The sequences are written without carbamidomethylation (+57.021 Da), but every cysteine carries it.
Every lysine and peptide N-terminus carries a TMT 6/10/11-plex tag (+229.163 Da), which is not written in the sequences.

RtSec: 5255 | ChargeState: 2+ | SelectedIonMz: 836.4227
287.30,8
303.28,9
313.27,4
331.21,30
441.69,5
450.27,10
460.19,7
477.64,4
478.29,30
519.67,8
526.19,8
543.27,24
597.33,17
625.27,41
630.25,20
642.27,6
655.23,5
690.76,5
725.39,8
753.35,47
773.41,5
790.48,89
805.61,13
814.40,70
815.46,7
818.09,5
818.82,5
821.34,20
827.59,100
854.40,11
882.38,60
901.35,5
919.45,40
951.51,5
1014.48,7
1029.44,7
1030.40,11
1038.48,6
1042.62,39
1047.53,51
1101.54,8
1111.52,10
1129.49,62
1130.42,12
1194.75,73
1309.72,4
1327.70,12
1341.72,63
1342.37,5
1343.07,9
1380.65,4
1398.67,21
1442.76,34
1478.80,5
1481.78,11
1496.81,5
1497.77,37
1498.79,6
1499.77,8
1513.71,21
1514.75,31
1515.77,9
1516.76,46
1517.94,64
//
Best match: TFFQECSPTAVR
Confidence in the match: 99%
Alternatives: none
Formula: C71[13C]4H115N18[15N]O22S
Mass error: +1.1 ppm
Bonds covered: 10 of 11
Source protein: Rna binding protein (PAPYR_7728, A0ABQ8UCA4)
Location: 70-81
Precursor neutral mass: 1670.831 Da
Order taken from the database: P8-T9
What each peak is:
543.27 y5
630.25 y6
790.48 y7
919.45 y8
1047.53 y9
1194.75 y10
1341.72 y11
331.21 b1
478.29 b2
625.27 b3
753.35 b4
882.38 b5
1042.62 b6
1129.49 b7
1327.70 b9
1398.67 b10
1497.77 b11
526.19 y5-NH3
773.41 y7-NH3
901.35 y8-H2O
1029.44 y9-H2O
1030.40 y9-NH3
1111.52 b7-H2O
1309.72 b9-H2O
1380.65 b10-H2O
303.28 a1
450.27 a2
597.33 a3
725.39 a4
854.40 a5
1014.48 a6
1101.54 a7
827.59 precursor-H2O++
1130.42 b7 iso1
1498.79 b11 iso1

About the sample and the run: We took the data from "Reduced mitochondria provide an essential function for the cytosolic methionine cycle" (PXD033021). Species of origin: Paratrimastix pyriformis. The peptides come from proteins digested with trypsin. Run on Orbitrap Fusion, fragmented with CID. Fragment m/z values are accurate only to about 0.5.